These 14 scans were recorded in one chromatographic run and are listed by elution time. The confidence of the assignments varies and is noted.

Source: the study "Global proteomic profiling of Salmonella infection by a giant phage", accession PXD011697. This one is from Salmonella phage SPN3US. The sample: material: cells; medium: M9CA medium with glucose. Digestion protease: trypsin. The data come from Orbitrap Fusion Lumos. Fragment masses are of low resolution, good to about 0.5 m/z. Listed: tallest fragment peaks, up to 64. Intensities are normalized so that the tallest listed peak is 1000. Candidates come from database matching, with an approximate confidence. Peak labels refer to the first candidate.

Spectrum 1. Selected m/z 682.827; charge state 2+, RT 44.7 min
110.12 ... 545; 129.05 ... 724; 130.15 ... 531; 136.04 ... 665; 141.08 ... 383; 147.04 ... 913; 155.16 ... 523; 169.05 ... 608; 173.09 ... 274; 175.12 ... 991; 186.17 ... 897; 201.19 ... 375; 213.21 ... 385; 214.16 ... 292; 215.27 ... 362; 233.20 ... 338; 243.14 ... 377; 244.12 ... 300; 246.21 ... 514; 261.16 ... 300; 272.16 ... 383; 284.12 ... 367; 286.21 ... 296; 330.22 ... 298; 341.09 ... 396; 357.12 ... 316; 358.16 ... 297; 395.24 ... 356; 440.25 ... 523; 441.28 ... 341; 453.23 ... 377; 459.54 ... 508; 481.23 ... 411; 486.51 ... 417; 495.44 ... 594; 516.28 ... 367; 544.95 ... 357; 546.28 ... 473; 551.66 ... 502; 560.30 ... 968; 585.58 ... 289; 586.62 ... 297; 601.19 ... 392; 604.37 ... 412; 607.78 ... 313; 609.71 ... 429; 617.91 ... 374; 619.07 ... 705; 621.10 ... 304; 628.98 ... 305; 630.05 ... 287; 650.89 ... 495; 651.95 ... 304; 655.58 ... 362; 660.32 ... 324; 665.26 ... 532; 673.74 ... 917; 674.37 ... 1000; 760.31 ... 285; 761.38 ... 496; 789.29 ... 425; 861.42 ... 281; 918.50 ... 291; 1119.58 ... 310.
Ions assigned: H immonium at 110.12, y1-H2O at 129.05, Y immonium at 136.04, y1 at 147.04, b1 at 155.16, y2 at 246.21, b3 at 341.09, precursor-H2O 2+ at 673.74, y7 at 861.42, b9 at 1119.58
Call: [Delta:H(2)C(2)]-KGEYDFSHEVK
Probability correct: 55%
Other contenders: DGANTLGSMANSVK, probability 15%; none of these, probability 30%

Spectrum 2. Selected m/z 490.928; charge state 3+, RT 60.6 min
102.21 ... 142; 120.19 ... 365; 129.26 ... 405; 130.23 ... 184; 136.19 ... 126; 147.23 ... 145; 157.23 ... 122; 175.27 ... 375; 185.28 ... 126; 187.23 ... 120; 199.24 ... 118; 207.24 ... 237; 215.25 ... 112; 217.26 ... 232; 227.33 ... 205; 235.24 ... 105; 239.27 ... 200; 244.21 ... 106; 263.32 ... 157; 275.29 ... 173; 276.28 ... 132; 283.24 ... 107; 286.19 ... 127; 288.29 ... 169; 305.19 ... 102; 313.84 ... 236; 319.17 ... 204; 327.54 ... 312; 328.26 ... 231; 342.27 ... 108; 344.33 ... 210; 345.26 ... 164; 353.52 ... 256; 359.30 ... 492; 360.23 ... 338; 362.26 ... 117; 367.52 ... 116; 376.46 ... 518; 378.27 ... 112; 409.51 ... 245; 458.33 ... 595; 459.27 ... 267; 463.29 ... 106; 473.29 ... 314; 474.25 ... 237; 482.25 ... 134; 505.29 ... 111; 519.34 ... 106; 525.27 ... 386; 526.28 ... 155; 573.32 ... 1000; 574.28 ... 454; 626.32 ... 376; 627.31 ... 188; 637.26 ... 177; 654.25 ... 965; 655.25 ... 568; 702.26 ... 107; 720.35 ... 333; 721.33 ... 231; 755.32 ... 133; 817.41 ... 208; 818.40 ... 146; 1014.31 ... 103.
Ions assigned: F immonium at 120.19, y1 at 175.27, b4 2+ at 263.32, y2 at 288.29, b5 2+ at 327.54, y3-NH3 at 342.27, y3 at 359.30, b6 2+ at 376.46, y7 2+ at 409.51, y4 at 458.33, b4 at 525.27, b4 isotope at 526.28, y5 at 573.32, y5 isotope at 574.28, b5-NH3 at 637.26, b5 at 654.25, y6 at 720.35, y7 at 817.41
Call: [Delta:H(2)C(2)]-VRENEPFDVALR
Probability correct: 70%
Other contenders: none of these, probability 30%

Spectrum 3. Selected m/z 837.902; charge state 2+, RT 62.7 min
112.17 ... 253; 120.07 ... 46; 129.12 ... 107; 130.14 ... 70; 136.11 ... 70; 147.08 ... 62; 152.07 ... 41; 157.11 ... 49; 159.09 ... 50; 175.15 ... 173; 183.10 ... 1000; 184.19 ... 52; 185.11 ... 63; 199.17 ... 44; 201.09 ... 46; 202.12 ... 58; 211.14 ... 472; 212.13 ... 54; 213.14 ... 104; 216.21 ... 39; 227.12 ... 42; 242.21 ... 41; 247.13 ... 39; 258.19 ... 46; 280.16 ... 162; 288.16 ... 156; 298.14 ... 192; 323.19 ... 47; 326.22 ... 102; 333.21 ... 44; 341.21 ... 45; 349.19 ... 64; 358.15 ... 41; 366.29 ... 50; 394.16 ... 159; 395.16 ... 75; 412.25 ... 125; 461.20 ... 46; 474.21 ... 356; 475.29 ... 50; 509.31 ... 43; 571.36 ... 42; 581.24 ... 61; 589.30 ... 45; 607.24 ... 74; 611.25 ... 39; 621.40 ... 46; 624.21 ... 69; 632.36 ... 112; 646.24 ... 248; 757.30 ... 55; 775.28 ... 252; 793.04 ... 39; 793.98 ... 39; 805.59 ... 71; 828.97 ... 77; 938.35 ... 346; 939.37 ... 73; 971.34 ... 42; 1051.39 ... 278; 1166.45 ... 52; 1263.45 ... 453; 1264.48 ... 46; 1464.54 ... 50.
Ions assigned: Y immonium at 136.11, y1-H2O at 157.11, y1 at 175.15, a2 at 183.10, b2 at 211.14, b3-H2O at 280.16, y2 at 288.16, b3 at 298.14, b4-H2O at 394.16, b4 at 412.25, y4 at 474.21, y4 isotope at 475.29, b5 at 509.31, y5 at 589.30, b6-NH3 at 607.24, b6 at 624.21, y11 2+ at 632.36, y6 at 646.24, y7-H2O at 757.30, y7 at 775.28, precursor-H2O 2+ at 828.97, y8 at 938.35, y8 isotope at 939.37, y9 at 1051.39, y10 at 1166.45, y11 at 1263.45, y11 isotope at 1264.48, y13 at 1464.54
Call: [Delta:H(2)C(2)]-ALSNPDLYEGDGELR
Probability correct: 85%
Other contenders: none of these, probability 15%

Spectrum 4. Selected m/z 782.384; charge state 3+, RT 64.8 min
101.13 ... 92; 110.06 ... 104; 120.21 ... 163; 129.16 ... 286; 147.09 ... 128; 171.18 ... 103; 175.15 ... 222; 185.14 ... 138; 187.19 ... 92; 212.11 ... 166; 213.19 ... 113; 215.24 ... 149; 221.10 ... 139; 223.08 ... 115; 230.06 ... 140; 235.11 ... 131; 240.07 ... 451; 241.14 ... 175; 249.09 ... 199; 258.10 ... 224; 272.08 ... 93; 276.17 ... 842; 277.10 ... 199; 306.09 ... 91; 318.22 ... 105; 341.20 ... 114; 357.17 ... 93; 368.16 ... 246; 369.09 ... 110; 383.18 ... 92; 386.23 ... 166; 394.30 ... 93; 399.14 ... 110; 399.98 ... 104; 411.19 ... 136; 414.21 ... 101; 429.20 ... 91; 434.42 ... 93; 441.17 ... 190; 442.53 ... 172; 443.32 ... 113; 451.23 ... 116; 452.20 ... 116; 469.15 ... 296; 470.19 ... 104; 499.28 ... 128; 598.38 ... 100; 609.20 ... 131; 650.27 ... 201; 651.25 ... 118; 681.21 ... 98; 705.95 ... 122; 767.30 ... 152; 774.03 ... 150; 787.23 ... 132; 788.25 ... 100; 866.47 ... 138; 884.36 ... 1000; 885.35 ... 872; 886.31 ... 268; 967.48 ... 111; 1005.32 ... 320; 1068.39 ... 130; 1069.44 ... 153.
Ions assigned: H immonium at 110.06, F immonium at 120.21, y1 at 175.15, a2 at 230.06, b2-H2O at 240.07, b2 at 258.10, y2 at 276.17, b3-H2O at 368.16, b3 at 386.23, y7 2+ at 394.30, y9 2+ at 499.28, y6 at 650.27, y14 2+ at 705.95, y7 at 787.23, y8 at 884.36
Call: EQQTSTFLGN[Deamidated]GIAIPHGTTDTR
Probability correct: 40%
Other contenders: none of these, probability 60%

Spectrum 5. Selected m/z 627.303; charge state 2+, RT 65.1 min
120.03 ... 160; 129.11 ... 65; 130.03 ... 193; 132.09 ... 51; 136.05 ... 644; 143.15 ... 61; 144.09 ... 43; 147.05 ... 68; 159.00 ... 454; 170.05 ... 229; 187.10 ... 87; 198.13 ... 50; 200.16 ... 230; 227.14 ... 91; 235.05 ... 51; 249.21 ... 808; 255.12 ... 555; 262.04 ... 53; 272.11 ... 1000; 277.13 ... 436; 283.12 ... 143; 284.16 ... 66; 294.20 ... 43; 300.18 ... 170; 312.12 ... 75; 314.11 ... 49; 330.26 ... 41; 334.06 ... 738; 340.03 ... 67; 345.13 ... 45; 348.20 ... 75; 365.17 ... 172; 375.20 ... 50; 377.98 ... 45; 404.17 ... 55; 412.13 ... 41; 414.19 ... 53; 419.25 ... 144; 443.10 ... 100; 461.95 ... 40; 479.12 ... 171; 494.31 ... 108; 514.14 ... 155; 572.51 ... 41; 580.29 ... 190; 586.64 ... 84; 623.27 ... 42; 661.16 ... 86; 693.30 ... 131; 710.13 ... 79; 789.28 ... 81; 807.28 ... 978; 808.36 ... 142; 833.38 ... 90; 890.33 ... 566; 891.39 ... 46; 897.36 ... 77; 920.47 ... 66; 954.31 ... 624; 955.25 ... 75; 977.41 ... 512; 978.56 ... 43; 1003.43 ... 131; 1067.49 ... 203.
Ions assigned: y1-H2O at 129.11, y1-NH3 at 130.03, y1 at 147.05, a2 at 272.11, b2-NH3 at 283.12, b2 at 300.18, y2-NH3 at 348.20, y2 at 365.17, b4 at 414.19, y3 at 479.12, y4 at 580.29, y5 at 693.30, y7 at 897.36, y8 at 954.31, y8 isotope at 955.25, y9 at 1067.49
Call: WLGGM[Oxidation]LTNW[Dioxidation]K
Probability correct: 90%
Other contenders: none in contention

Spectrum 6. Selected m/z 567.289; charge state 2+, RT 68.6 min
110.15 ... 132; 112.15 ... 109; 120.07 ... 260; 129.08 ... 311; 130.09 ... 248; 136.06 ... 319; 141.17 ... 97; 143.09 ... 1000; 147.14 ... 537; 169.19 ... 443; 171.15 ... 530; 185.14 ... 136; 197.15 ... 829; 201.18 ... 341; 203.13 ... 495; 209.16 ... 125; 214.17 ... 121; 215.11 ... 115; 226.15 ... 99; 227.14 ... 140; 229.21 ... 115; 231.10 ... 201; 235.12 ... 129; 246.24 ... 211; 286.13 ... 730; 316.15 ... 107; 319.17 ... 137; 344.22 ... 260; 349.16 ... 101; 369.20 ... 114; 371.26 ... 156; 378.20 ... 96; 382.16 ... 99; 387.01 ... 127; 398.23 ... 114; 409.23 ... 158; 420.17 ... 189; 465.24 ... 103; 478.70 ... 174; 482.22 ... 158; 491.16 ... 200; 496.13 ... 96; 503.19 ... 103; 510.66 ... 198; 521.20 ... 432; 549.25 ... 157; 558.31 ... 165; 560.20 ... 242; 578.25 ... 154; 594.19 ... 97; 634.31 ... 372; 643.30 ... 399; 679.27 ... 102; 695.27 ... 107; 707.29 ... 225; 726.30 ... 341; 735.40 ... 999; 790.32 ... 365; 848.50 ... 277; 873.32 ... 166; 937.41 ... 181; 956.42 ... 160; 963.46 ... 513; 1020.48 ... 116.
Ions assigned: no assignments
Call: unidentified

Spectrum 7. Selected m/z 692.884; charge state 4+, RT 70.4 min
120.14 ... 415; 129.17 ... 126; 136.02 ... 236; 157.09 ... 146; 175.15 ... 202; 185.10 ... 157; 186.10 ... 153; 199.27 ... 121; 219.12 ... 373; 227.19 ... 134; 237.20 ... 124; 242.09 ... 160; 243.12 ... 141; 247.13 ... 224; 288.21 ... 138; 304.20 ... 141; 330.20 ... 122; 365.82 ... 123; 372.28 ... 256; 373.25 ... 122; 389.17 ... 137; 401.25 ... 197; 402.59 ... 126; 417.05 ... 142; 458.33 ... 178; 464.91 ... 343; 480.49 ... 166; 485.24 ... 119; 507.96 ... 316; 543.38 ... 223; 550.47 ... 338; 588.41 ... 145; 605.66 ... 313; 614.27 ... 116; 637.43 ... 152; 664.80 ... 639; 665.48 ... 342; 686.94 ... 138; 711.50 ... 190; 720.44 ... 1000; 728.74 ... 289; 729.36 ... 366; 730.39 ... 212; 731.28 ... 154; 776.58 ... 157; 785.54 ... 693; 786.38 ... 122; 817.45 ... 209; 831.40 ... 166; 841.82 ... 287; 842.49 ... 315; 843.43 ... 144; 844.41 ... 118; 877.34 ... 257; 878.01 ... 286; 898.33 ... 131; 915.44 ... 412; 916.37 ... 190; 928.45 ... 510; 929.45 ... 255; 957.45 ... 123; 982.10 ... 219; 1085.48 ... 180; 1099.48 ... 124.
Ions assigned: F immonium at 120.14, y1-H2O at 157.09, y1 at 175.15, a2 at 219.12, b2 at 247.13, y2 at 288.21, b3 at 304.20, y3 at 401.25, b4 at 417.05, y8 2+ at 464.91, b10 2+ at 507.96, y10 2+ at 550.47, y5 at 637.43, y12 2+ at 664.80, b14-H2O 2+ at 711.50, b14 2+ at 720.44, y13 2+ at 729.36, y14 2+ at 785.54, y7 at 831.40, y16 2+ at 877.34, b9-NH3 at 898.33, b9 at 915.44, b9 isotope at 916.37, y8 at 928.45, y8 isotope at 929.45, b11 at 1085.48, y10 at 1099.48
Call: FVGINQAGQVALLQTQGNPHGHVILR picked at isotope +1
Probability correct: 98%
Other contenders: none in contention

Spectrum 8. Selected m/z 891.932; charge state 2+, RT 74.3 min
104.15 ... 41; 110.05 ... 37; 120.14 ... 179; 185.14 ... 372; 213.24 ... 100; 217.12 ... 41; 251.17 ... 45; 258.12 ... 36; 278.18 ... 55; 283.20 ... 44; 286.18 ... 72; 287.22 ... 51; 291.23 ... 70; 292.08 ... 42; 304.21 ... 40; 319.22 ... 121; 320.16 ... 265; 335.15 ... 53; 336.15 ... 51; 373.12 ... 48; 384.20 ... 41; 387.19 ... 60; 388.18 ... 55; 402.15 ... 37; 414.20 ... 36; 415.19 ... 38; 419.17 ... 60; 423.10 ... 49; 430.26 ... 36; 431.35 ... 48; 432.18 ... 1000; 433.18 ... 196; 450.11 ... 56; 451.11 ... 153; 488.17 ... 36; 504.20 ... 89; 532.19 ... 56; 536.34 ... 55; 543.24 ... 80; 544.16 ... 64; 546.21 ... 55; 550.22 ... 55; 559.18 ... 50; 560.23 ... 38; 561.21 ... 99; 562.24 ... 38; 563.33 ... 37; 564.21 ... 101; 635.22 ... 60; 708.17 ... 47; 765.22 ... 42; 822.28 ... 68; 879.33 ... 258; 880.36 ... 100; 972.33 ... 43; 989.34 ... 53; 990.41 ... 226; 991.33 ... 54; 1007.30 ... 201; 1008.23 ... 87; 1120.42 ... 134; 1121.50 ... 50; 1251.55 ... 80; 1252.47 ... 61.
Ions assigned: F immonium at 120.14, a2 at 185.14, b2 at 213.24, y2 at 278.18, y3 at 335.15, y4-H2O at 414.20, y4-NH3 at 415.19, y4 at 432.18, y4 isotope at 433.18, a5 or y10 2+ at 504.20, b5 at 532.19, y5-H2O at 543.24, y5 at 561.21, y5 isotope at 562.24, a6 at 635.22, y6 at 708.17, y7 at 765.22, y8 at 822.28, y9 at 879.33, y9 isotope at 880.36, y10-H2O at 989.34, y10-NH3 or a10 at 990.41, y10 at 1007.30, y10 isotope at 1008.23, y11 at 1120.42, y11 isotope at 1121.50, y12 at 1251.55, y12 isotope at 1252.47
Call: VIN[Deamidated]GFMIQGGGFEPGMK
Probability correct: 95%
Other contenders: none in contention

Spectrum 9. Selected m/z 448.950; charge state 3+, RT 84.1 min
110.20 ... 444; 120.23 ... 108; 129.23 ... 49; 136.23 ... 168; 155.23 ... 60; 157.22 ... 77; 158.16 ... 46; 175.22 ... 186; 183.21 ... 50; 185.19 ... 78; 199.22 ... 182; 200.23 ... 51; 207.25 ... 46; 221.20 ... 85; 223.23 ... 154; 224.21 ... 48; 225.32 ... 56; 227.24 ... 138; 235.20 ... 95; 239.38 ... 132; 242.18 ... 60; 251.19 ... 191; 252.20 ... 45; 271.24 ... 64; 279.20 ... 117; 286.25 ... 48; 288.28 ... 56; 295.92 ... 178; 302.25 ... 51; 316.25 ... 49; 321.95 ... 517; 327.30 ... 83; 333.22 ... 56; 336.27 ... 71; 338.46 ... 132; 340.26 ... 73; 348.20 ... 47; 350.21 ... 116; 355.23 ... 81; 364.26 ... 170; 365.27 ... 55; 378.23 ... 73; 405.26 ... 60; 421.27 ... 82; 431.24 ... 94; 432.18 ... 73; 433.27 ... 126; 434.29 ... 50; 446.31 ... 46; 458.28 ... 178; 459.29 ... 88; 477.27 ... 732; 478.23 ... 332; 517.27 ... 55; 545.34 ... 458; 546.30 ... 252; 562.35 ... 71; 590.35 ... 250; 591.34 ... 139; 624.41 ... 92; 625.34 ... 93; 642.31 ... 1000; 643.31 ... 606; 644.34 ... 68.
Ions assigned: H immonium at 110.20, y1 at 175.22, a2 at 199.22, b2 at 227.24, b4 2+ at 239.38, y2 at 288.28, b5 2+ at 295.92, y6 2+ at 321.95, b3 at 340.26, y7 2+ at 378.23, y4 at 458.28, b4 at 477.27, y5 at 545.34, b5 at 590.35, y6-H2O at 624.41, y6-NH3 at 625.34, y6 at 642.31
Call: [Delta:H(2)C(2)]-TVLHLIPSGILR
Probability correct: 85%
Other contenders: none of these, probability 15%

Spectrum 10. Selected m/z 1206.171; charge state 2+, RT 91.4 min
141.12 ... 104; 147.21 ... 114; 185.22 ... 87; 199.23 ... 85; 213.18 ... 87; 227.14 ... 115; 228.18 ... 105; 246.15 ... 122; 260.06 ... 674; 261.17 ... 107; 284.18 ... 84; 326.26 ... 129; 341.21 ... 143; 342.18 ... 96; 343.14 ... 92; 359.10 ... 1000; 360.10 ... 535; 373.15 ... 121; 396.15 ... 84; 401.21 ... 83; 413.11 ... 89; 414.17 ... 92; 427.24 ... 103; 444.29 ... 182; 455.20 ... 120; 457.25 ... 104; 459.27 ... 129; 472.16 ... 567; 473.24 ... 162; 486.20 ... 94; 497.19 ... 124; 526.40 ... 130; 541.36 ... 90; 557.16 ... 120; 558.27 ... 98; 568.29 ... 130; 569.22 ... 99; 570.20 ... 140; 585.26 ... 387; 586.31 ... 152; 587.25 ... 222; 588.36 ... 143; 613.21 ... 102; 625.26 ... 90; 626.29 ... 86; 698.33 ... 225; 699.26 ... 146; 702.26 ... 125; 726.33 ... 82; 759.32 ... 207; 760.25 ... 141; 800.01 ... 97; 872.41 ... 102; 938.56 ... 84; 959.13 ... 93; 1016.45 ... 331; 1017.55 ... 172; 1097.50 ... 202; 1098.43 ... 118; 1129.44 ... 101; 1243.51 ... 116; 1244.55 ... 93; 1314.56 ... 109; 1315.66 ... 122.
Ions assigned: y2 at 246.15, b2 at 260.06, b3 at 359.10, b4-NH3 at 455.20, y4 at 459.27, b4 at 472.16, b4 isotope at 473.24, b5-NH3 at 568.29, y5-NH3 at 570.20, b5 at 585.26, b5 isotope at 586.31, y5 at 587.25, b6 at 698.33, y6 at 702.26, y7 at 759.32, y15 2+ at 800.01, y8 at 872.41, y10 at 1016.45, y10 isotope at 1017.55, b9 at 1097.50, b9 isotope at 1098.43, y11 at 1129.44, y12 at 1243.51, y12 isotope at 1244.55, y13 at 1314.56
Call: MQVILLDK[Carbamidomethyl]VANLGSLGDQVNVK
Probability correct: 70%
Other contenders: none of these, probability 30%

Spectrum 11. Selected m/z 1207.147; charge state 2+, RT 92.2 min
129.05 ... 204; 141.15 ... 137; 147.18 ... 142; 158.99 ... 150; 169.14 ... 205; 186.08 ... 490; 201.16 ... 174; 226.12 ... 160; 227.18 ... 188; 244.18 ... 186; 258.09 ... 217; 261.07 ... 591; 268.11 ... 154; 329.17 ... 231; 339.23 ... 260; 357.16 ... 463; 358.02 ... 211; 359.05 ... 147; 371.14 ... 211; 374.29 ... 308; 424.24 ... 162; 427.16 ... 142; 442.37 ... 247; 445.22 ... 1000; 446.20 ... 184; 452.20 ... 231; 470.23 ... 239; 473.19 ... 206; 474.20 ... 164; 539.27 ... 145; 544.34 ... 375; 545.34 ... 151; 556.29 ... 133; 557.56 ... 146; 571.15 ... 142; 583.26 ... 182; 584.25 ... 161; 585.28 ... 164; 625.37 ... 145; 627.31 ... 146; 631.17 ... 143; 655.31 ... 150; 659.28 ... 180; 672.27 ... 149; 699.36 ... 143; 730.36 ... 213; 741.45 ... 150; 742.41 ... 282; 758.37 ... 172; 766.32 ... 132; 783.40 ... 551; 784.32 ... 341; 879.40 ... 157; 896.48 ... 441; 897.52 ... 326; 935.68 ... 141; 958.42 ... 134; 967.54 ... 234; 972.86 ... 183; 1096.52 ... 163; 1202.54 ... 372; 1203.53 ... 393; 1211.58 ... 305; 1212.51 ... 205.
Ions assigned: y1-H2O at 129.05, y1 at 147.18, W immonium at 158.99, b2 at 201.16, y2 at 261.07, y3-NH3 at 357.16, b4 at 371.14, y3 at 374.29, y4-H2O at 427.16, y4 at 445.22, y4 isotope at 446.20, b5-H2O at 452.20, b5 at 470.23, y5 at 544.34, y5 isotope at 545.34, a6 at 627.31, b6 at 655.31, y11 2+ at 659.28, y6 at 730.36, b7-NH3 at 766.32, b7 at 783.40, b7 isotope at 784.32, b8-NH3 at 879.40, b8 at 896.48, b8 isotope at 897.52, y8 at 958.42, b9 at 967.54, b10 at 1096.52, y10 at 1202.54, b11 at 1211.58, b11 isotope at 1212.51
Call: ISLGVK[Carbamidomethyl]QLAEDPFNNWVALNK
Probability correct: 75%
Other contenders: none of these, probability 25%

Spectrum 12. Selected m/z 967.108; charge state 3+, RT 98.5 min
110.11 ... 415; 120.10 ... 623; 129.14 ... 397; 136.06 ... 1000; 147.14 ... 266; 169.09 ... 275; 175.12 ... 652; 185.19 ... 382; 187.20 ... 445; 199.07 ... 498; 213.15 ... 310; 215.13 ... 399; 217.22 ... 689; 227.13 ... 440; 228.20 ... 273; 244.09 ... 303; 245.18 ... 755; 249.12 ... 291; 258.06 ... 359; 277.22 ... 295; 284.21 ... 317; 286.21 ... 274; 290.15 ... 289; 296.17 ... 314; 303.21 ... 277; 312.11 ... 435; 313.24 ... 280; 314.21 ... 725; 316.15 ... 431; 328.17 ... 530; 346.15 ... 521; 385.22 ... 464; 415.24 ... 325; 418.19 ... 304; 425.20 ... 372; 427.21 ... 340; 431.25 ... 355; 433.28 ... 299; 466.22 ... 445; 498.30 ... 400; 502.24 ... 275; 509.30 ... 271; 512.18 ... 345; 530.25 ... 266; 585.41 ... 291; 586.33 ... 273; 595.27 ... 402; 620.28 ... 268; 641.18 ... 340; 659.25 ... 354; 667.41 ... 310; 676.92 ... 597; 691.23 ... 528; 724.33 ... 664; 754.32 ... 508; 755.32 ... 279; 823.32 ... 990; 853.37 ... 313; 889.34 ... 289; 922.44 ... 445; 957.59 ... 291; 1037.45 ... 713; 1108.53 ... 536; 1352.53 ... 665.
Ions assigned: F immonium at 120.10, Y immonium at 136.06, y1 at 175.12, y2-NH3 at 286.21, b2 at 290.15, y2 at 303.21, b3 at 418.19, y3 at 466.22, y4 at 595.27, b5 at 620.28, y11 2+ at 676.92, b6 at 691.23, y5 at 724.33, y6 at 823.32, b8 at 889.34, y7 at 922.44, y16 2+ at 957.59, y8 at 1037.45, y9 at 1108.53, y11 at 1352.53
Call: AW[Dioxidation]QSDAPTPESPFTPFADVVEEYQR
Probability correct: 85%
Other contenders: none of these, probability 15%

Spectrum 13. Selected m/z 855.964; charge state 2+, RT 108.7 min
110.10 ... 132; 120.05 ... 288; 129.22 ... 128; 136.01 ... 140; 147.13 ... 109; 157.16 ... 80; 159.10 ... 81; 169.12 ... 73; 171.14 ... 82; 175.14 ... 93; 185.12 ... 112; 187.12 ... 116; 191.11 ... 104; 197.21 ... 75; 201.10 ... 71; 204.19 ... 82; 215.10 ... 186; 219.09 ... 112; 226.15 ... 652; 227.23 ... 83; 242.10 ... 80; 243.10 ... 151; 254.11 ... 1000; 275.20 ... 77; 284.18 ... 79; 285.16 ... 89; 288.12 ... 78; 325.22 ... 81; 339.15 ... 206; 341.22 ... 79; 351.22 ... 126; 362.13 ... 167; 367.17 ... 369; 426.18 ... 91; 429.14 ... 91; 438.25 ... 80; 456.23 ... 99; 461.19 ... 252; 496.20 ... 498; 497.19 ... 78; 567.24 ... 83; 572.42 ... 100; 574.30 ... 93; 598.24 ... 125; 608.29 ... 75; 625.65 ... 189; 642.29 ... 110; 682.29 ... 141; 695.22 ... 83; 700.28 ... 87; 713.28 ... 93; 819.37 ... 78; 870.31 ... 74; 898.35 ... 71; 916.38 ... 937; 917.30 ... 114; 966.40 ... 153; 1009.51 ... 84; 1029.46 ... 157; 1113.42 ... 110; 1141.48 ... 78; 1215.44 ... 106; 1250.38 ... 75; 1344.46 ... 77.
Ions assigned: y1 at 147.13, W immonium at 159.10, y2-NH3 at 187.12, y2 at 204.19, a2 at 226.15, b2 at 254.11, y3 at 275.20, a3 at 339.15, b3 at 367.17, y4 at 461.19, b4 at 496.20, b4 isotope at 497.19, y5 at 574.30, y11 2+ at 608.29, b5 at 682.29, y8 at 819.37, y9-H2O at 898.35, y9 at 916.38, y9 isotope at 917.30, y10 at 1029.46
Call: [Delta:H(2)C(2)]-NLIEWLPGSTIWAGK
Probability correct: 90%
Other contenders: none in contention

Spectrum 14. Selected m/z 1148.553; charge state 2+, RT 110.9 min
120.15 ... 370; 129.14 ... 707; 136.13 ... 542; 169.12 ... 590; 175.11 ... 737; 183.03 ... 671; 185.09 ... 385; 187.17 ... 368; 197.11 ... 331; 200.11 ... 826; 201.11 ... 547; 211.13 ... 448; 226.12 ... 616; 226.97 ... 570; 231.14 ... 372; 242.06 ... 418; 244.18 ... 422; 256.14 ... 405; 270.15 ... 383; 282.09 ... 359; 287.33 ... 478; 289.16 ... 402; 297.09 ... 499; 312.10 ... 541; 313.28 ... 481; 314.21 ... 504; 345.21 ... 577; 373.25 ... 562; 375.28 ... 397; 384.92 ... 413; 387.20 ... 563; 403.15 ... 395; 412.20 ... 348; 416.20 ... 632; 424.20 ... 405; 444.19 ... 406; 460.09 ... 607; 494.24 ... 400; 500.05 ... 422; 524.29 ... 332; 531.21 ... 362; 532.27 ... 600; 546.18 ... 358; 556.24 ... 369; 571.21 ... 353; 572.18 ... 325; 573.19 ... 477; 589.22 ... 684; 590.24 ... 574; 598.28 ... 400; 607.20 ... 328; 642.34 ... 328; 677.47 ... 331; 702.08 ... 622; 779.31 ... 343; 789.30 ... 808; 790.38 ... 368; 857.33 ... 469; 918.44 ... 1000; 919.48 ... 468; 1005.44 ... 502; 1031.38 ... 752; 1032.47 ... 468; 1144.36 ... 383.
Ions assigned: F immonium at 120.15, Y immonium at 136.13, y1 at 175.11, b2 at 200.11, y2 at 289.16, y3 at 403.15, y4-H2O at 571.21, y4 at 589.22, y6 at 789.30, y6 isotope at 790.38, y7 at 918.44, y7 isotope at 919.48, y8 at 1031.38, y8 isotope at 1032.47, y9 at 1144.36
Call: AQSPAGFAEEYIIESIWNNR picked at isotope +1
Probability correct: 95%
Other contenders: none in contention